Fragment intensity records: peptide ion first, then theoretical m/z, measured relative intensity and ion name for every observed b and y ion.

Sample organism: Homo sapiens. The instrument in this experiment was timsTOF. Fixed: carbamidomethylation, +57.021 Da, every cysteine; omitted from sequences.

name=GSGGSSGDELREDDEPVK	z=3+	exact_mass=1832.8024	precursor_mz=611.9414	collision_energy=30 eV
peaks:
343.234 274 y3, 346.136 507 b5, 472.277 299 y4, 550.783 582 y9++, 615.304 488 y10++,
672.818 274 y11++, 701.328 323 y12++, 702.330 468 y6, 744.844 443 y13++, 788.360 353 y14++,
816.871 259 y15++, 844.356 95 b17++, 845.382 1000 y16++

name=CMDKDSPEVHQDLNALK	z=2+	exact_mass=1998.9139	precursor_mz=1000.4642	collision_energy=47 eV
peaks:
737.259 728 b6, 801.446 1000 y7, 938.505 739 y8, 1037.574 565 y9, 1327.541 435 b11,
1465.728 304 y13

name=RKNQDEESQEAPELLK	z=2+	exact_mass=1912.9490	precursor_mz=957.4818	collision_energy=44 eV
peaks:
260.197 1000 y2, 502.324 827 y4, 599.376 444 y5, 642.332 136 b5, 799.456 580 y7,
900.417 407 b7, 987.449 481 b8, 1315.587 333 b11

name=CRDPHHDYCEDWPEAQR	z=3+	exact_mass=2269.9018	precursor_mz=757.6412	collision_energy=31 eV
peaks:
432.166 479 b3, 459.685 739 b7++, 541.217 1000 b8++, 600.310 210 y5, 666.278 210 b5,
743.267 462 b11++, 786.389 462 y6, 836.307 874 b12++, 920.379 857 y14++, 1030.459 344 y8

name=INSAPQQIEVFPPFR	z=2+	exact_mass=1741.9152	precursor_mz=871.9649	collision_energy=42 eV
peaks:
419.240 521 y3, 516.293 1000 y4, 663.361 948 y5, 762.430 906 y6, 891.472 208 y7,
1004.556 635 y8, 1132.615 646 y9

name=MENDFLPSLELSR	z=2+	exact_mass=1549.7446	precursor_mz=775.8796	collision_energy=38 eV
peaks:
375.133 193 b3, 375.235 211 y3, 490.160 239 b4, 504.278 205 y4, 637.229 193 b5,
704.394 103 y6, 750.313 169 b6, 801.446 1000 y7, 914.531 193 y8, 1047.482 69 b9,
1061.599 151 y9, 1176.626 30 y10, 1290.669 69 y11

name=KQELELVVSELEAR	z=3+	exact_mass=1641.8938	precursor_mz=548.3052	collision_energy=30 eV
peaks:
488.283 287 y4, 499.287 431 b4, 617.325 322 y5, 628.330 1000 b5, 704.357 361 y6,
741.414 426 b6, 803.426 54 y7, 840.483 198 b7

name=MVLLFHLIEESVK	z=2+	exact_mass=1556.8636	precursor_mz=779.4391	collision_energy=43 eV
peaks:
231.116 355 b2, 333.213 219 y3, 344.200 1000 b3, 457.284 475 b4, 462.256 503 y4,
591.298 377 y5, 604.353 55 b5, 704.383 497 y6, 741.412 115 b6, 817.467 885 y7,
854.496 355 b7, 954.525 694 y8, 967.580 148 b8, 1096.622 180 b9, 1101.594 268 y9,
1214.678 246 y10, 1327.762 383 y11

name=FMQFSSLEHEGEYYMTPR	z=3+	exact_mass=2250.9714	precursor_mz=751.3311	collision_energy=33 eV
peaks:
272.172 344 y2, 373.219 252 y3, 407.175 534 b3, 504.260 305 y4, 554.250 443 b9++,
618.771 588 b10++, 641.780 565 y10++, 667.323 221 y5, 706.301 1000 y11++, 849.875 710 y14++,
923.409 634 y15++, 959.429 160 y7, 987.439 786 y16++, 1016.451 504 y8

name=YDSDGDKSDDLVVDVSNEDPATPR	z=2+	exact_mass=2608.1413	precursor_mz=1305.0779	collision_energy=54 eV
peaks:
272.172 420 y2, 541.309 876 y5, 656.336 358 y6, 785.379 111 y7, 868.332 469 b8,
986.454 1000 y9, 1200.549 420 y11, 1211.470 420 b11, 1524.634 481 b14

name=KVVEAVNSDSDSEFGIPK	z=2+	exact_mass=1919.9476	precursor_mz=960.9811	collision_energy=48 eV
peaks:
414.271 392 y4, 456.282 196 b4, 527.319 461 b5, 626.387 1000 b6, 827.462 539 b8,
942.489 216 b9

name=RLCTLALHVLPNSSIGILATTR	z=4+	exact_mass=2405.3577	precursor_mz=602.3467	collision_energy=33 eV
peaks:
358.200 417 b6++, 377.214 623 y3, 448.251 1000 y4, 483.271 774 b8++, 531.271 309 b4,
532.805 579 b9++, 561.336 637 y5, 589.347 520 b10++, 644.355 240 b5, 674.420 402 y6,
694.895 441 b12++, 715.392 505 b6, 731.441 534 y7, 781.927 255 b14++, 828.476 461 b7,
838.469 392 b15++, 844.525 221 y8, 846.494 157 y16++, 866.980 245 b16++, 965.535 294 b8,
1018.589 319 y10, 1064.603 338 b9, 1177.687 191 b10